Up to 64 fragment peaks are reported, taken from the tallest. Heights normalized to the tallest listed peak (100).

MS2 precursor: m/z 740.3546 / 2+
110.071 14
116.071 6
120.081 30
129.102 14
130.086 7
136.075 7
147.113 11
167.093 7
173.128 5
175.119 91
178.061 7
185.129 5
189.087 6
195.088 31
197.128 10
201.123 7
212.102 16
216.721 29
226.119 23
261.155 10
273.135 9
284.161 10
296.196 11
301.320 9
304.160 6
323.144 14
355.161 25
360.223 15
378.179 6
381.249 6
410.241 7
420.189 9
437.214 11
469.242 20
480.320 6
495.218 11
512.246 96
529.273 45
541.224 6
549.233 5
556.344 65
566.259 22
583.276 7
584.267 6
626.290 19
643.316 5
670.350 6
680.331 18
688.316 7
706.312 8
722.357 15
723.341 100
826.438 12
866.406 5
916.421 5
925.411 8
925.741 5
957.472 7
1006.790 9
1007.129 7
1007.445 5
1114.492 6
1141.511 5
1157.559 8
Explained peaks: 110.071 immonium H, 120.081 immonium F, 129.102 y1-H2O, 130.086 y1-NH3, 136.075 immonium Y, 147.113 y1, 167.093 a2, 195.088 b2, 323.144 b3, 378.179 y4, 643.316 y11++, 688.316 y6, 916.421 y8, 1157.559 y10
Likeliest peptide: GHQLQLDYFGACK
Match confidence: 90%
Modified residues: none | Formula: C66H98N18O19S | Monoisotopic mass: 1478.6976 Da | Precursor mass error: -2.0 ppm | Explained intensity: 16% | Bonds covered: 6 of 12 | Taxon: Mus musculus | Neutral mass: 1478.695 Da | Residues the ladder does not order: G1-H2, L4-Q5, L6-D7, Y8-F9, G10-C12

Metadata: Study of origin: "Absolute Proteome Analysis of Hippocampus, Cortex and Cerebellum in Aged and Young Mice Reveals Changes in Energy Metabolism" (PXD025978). Source species: Mus musculus. enzyme=trypsin. Spectra were acquired by HCD fragmentation; the instrument was Q Exactive HF.